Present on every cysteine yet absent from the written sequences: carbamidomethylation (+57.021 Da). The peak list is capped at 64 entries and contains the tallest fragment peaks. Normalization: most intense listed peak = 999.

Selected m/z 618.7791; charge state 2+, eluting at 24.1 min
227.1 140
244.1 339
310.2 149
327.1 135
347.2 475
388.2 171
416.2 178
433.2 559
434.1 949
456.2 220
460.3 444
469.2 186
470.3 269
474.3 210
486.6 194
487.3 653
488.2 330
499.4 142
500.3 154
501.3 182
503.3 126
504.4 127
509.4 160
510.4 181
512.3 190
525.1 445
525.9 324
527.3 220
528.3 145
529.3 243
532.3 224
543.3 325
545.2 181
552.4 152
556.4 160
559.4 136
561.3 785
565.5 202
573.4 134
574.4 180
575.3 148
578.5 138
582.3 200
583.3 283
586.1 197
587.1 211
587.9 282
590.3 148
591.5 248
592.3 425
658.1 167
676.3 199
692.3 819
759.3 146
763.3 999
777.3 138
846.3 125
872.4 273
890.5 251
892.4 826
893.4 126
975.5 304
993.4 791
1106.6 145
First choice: DQTEAMTLGDR [99%]
Bonds covered: 7 of 10
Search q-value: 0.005
Residues the ladder does not order: D1-Q2, G9-R11
Peak labels:
227.1	b2-NH3
244.1	b2
327.1	b3-H2O
347.2	y3
456.2	b4-H2O
460.3	y4
474.3	b4
545.2	b5
561.3	y5
676.3	b6
692.3	y6
759.3	b7-H2O
763.3	y7
777.3	b7
872.4	b8-H2O
890.5	b8
892.4	y8
893.4	y8+i
993.4	y9

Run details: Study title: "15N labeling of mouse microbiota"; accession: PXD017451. Proteolysis was carried out with trypsin. Measured on LTQ Orbitrap Elite (CID). Low-resolution MS/MS; allow 0.5 m/z on fragment masses.